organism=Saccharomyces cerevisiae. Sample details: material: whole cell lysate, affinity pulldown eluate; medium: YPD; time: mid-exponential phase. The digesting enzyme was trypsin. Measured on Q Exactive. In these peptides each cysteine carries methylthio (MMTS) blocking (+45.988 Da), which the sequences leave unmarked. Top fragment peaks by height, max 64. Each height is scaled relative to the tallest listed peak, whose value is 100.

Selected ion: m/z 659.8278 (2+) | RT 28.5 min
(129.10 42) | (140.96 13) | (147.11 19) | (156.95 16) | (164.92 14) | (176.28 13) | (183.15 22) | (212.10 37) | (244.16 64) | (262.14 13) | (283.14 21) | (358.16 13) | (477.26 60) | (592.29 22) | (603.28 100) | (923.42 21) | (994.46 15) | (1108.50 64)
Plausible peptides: {"IPNATTEN[Deamidated]SKDK": 0.99}
Elemental formula: C54H91N15O23; Protein match: Protein ECM21 (ECM21, P38167); Location: 1053-1064; Observed mass: 1317.641 Da
Assignments: 129.10: y1-H2O | 147.11: y1 | 183.15: a2 | 212.10: internal PN | 262.14: y2 | 283.14: internal PNA | 477.26: y4 | 592.29: y5 | 603.28: y11^2+ | 923.42: y8 | 994.46: y9 | 1108.50: y10